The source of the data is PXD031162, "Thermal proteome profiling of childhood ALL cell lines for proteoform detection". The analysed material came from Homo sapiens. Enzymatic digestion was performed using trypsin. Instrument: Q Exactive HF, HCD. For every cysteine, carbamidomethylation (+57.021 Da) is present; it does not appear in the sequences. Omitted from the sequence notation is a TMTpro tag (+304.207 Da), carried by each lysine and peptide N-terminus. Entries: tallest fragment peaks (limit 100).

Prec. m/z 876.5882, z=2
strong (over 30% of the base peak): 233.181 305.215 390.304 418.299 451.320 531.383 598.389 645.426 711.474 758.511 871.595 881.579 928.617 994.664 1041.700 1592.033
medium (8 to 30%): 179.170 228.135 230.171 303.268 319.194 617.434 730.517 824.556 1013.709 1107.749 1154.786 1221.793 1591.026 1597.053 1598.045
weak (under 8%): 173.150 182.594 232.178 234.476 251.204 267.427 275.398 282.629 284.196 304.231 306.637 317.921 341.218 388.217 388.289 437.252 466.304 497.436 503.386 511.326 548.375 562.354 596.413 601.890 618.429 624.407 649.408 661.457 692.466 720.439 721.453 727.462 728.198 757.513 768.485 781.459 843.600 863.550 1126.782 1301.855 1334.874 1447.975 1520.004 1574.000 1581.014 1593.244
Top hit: LLNILGLIFK
Match probability: 0.99
Next best: -
Modified residues: only the fixed ones | Elemental formula: C73[13C]14H148N14[15N]4O18 | Bond coverage: 9 of 9 | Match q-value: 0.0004 | Source protein: Condensin complex subunit 1 (NCAPD2, Q15021) | Location: 562-571 | Taxon: Homo sapiens
Annotation: 228.135 internal LN, 284.196 internal ILG, 305.215 tag ion, 341.218 internal LNI, 390.304 a1, 418.299 b1, 451.320 y1, 503.386 a2, 531.383 b2, 598.389 y2, 617.434 a3, 645.426 b3, 711.474 y3, 730.517 a4, 758.511 b4, 824.556 y4, 843.600 a5, 871.595 b5, 881.579 y5, 928.617 b6, 994.664 y6, 1013.709 a7, 1041.700 b7, 1107.749 y7, 1126.782 a8, 1154.786 b8, 1221.793 y8, 1301.855 b9, 1334.874 y9